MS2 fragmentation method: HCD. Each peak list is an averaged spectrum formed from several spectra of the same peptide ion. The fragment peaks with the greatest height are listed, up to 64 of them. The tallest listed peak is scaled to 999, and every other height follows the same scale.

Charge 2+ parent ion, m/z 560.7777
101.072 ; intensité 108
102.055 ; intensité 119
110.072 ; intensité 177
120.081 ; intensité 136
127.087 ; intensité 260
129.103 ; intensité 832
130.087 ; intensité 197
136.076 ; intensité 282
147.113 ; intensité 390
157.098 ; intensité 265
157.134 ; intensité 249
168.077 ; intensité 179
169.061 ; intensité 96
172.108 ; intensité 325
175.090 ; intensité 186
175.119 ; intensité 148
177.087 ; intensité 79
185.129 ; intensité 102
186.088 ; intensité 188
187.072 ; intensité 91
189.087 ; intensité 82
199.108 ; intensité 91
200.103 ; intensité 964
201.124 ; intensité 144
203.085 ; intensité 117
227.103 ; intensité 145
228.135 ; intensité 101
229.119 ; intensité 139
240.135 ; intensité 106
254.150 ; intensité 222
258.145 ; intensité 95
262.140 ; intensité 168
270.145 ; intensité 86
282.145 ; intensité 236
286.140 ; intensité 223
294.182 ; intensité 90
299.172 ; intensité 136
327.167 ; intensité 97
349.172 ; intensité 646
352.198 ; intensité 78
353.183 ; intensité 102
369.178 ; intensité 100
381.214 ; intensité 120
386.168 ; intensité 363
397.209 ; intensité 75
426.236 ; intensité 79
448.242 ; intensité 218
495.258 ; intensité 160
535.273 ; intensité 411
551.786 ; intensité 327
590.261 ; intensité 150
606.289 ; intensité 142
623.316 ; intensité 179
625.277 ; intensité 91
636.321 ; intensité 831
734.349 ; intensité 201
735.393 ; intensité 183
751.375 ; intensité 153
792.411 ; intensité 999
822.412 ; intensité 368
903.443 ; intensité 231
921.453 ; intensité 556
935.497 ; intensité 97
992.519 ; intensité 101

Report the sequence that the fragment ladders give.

The 2+ precursor at m/z 560.7777 corresponds to a neutral mass of 1119.541 Da.

Reading from the C-terminal end, the y series starts at water plus a proton (19.018):
y1 147.113: +128.095 = K
y2 262.140: +115.027 = D
y3 349.172: +87.032 = S
y4 448.242: +99.070 = V
y5 535.273: +87.031 = S
y6 636.321: +101.048 = T
y7 735.393: +99.072 = V
y8 792.411: +57.018 = G
y9 921.453: +129.042 = E
Remainder from the last y ion to MH+: 199.10 = tentatively A + Q, order unknown

b ions: N-terminus first, starting mass one proton (1.007):
b2 200.103: +199.096 = tentatively A + Q, order unknown
b? 386.168: +186.065 = tentatively W, or A + D, or E + G, order unknown

Sequence with mass gaps: (199.096 Da)EGVTSVSDK.

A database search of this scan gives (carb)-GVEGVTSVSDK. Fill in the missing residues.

The gap of 199.096 is (carb)-GV, calculated 199.096.
Its calculated mass is 1119.541 Da, and the precursor gives 1119.541.

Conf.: 0.99
Assignments: 102.055 [imm(E)] | 129.103 [y1-H2O] | 130.087 [y1-NH3] | 147.113 [y1] | 157.098 [int GV] | 169.061 [int EG-H2O] | 172.108 [a2] | 187.072 [int EG] | 189.087 [int TS] | 200.103 [b2] | 201.124 [int VT] | 229.119 [int VE] | 240.135 [int GVT-H2O] | 258.145 [int GVT] | 262.140 [y2] | 286.140 [int VEG] | 349.172 [y3] | 386.168 [b4] | 448.242 [y4] | 535.273 [y5] | 636.321 [y6] | 735.393 [y7] | 792.411 [y8] | 903.443 [y9-H2O] | 921.453 [y9]